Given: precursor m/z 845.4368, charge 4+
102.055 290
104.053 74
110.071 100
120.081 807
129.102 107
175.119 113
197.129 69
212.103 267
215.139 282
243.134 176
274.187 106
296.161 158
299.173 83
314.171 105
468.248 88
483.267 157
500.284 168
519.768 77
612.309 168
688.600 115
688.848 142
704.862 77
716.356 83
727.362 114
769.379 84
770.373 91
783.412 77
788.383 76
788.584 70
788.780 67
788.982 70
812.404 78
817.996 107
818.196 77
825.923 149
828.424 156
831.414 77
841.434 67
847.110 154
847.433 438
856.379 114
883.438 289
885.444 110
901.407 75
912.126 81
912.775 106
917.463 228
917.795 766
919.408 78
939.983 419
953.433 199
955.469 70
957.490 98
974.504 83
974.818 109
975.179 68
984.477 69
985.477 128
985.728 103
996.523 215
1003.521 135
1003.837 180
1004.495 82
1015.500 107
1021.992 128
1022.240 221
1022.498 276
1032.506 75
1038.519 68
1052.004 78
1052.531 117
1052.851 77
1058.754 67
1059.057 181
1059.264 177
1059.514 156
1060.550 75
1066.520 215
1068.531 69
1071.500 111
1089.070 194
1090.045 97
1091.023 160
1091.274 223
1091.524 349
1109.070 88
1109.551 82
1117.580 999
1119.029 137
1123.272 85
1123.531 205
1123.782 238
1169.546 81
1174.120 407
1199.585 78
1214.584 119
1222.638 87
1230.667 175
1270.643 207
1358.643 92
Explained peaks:
102.055,a1
104.053,M immonium
110.071,H immonium
175.119,y1
215.139,a2
243.134,b2
274.187,y2
296.161,b3-H2O
299.173,GQI internal
314.171,b3
468.248,b5-H2O
500.284,y4
612.309,y5-NH3
704.862,y12²⁺
716.356,y6
769.379,y13²⁺
770.373,b9-H2O
788.383,b9
812.404,y7-NH3
825.923,y14²⁺
883.438,y15²⁺
901.407,b10-H2O
917.463,b27³⁺
919.408,b10
939.983,y16²⁺
957.490,y8
996.523,y17²⁺
1032.506,b11
1060.550,y18²⁺
1089.070,y19²⁺
1109.070,y20-NH3²⁺
1117.580,y20²⁺
1174.120,y21²⁺
1222.638,y10
1230.667,y22²⁺
Leading candidate: ELAATGGSTMLIGGQILDLEGEHKQLSEPEVR (confidence 0.99)
Elemental formula: C144H240N40O51S
Precursor mass error: +1.3 ppm
Explained intensity: 38%
Backbone bonds with an ion: 21 of 31
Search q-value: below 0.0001
Residues whose order the peaks leave open: E1-L2, A4-T9, G21-E22, H23-K24, Q25-L26, P29-E30
Probable co-eluting peptide: SSDIIHDGAGLFSGLPNPMTVGRYHSLVVQSKEDEPNPR/5 at m/z 844.82, with y4 483.267, y7 856.379, b10 953.433, y8 984.477, b11 1066.520, y9 1071.500

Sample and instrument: This one is from Akkermansia muciniphila ATCC BAA-835. The sample: strain: MucT (ATCC BAA-835); material: cells; medium: basal medium; treatment: vehicle control; time: 12 h. Enzyme used for proteolysis: trypsin. The instrument was Orbitrap Exploris 480, and the fragmentation method was HCD.